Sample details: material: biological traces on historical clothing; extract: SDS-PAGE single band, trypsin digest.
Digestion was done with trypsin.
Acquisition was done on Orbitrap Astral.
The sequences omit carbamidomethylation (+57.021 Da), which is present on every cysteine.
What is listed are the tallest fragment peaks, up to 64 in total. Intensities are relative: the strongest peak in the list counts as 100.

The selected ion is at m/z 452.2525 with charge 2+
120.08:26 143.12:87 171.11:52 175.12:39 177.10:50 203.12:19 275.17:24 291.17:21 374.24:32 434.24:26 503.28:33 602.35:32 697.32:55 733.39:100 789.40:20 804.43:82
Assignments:
a2: 143.12
b2: 171.11
y2: 275.17
y3: 374.24
y4: 503.28
y5: 602.35
y6: 733.39
y7: 804.43
Best candidate: VAMVEVQK
Est. probability: 0.99
Modifications: none
Elemental formula: C39H70N10O12S
Monoisotopic mass: 902.4895 Da
Bond coverage: 6 of 7
Stretches of unproven order: Q7-K8